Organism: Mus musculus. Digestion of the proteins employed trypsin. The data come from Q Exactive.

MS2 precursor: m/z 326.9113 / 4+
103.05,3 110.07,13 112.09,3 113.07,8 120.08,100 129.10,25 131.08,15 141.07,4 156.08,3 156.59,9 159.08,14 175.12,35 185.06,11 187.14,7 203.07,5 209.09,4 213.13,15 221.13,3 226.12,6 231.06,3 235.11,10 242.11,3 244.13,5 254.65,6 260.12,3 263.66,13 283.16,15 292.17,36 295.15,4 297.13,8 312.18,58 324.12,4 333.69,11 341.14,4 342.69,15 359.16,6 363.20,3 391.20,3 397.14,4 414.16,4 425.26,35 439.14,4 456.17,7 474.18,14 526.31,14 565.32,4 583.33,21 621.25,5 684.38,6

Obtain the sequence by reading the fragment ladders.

Given a precursor m/z of 326.9113 and a charge of 4+, the neutral mass equals 1303.616 Da.

Start at 19.018 (water plus a proton) and follow the y series from the C-terminus:
y1 175.12: +156.10 = R
y2 312.18: +137.06 = H
y3 425.26: +113.08 = L/I
y4 526.31: +101.05 = T
y5 583.33: +57.02 = G
y6 684.38: +101.05 = T
Delta mass, final y ion to intact peptide (MH+): 620.24 = a gap that this step does not resolve

Starting from a proton (1.007), the b series reads from the N-terminus:
b2 231.06: +230.05 = tentatively D + D
b3 359.16: +128.10 = K
b4 474.18: +115.02 = D
b5 621.25: +147.07 = F

These singly charged ions give only part of the sequence: [230.05]KDFTGTLHR. Mass does not tell L from I, so L stands for either.

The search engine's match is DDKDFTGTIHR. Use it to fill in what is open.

230.05 = DD (calculated 230.054)
Calculated mass 1303.616 Da; observed 1303.616 Da.

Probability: 0.99
Fragment ions: 120.08 (imm F); 312.18 (y2); 292.17 (y5++); 175.12 (y1); 425.26 (y3); 583.33 (y5); 131.08 (int. TG-CO); 213.13 (y3++); 283.16 (y5-H2O++); 342.69 (y6++); 159.08 (int. TG); 474.18 (b4); 526.31 (y4); 110.07 (imm H); 263.66 (y4++); 333.69 (y6-H2O++); 156.59 (y2++); 456.17 (b4-H2O); 254.65 (y4-H2O++); 359.16 (b3); 684.38 (y6); 203.07 (a2); 244.13 (int. DK); 621.25 (b5); 141.07 (int. TG-H2O); 295.15 (y2-NH3); 341.14 (b3-H2O); 565.32 (y5-H2O); 112.09 (imm R-NH3); 231.06 (b2); 242.11 (int. TGT-H2O); 260.12 (int. TGT); 391.20 (int. KDF)